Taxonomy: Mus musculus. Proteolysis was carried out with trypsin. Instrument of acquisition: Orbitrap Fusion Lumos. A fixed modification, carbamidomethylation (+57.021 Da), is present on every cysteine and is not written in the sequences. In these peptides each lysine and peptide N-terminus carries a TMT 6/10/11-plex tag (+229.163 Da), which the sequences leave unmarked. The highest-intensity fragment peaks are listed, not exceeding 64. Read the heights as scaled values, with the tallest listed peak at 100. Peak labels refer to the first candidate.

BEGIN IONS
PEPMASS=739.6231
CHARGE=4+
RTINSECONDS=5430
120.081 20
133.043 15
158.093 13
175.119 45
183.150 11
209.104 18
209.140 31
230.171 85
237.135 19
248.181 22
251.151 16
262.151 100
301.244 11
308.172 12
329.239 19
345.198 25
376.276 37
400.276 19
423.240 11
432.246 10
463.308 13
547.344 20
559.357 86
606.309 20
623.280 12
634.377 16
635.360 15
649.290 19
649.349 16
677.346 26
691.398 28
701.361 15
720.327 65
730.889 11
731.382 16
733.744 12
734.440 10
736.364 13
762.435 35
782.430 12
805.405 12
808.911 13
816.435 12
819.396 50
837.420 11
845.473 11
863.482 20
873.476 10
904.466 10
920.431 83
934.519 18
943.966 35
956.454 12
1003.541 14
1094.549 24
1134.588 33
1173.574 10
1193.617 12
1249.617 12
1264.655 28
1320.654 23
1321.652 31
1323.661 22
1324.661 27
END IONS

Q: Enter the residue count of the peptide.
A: Length: 27 residues.

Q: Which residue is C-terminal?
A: The residue is arginine (R).

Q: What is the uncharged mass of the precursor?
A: 2954.463 Da. Working: subtract the proton mass 1.00728 from the m/z, then multiply by 4.

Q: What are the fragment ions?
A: y(1) (175.119), y(2) (262.151), y(6) (649.290), y(7) (720.327), y(8) (819.396), y(9) (956.454), b(1) (329.239), b(2) (400.276), b(3) (547.344), b(4) (634.377), b(5) (691.398), b(6) (762.435), b(7) (863.482), b(8) (934.519), b(9) (1094.549), b(10) (1193.617), b(11) (1264.655), b(12)^2 (701.361), b(17)^2 (943.966), y(1)-NH3 (158.093), b(7)-H2O (845.473), a(1) (301.244), a(6) (734.440), internal AH (209.104), internal HV-CO (209.140), internal HV (237.135), internal LH (251.151), internal VAH (308.172), imm F (120.081), imm C(cam) (133.043), tag ion (230.171)

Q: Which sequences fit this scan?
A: VAFSGATACVAHVDGVDLHVANTGDSR
Reliability: 99%
Also possible: none in contention
Likely also present: DNFAQDLGTLR (2+, m/z 739.90): y(5) (559.357), b(3) (606.309), b(4) (677.346), b(5) (805.405), y(8) (873.476), b(6) (920.431), y(10) (1134.588)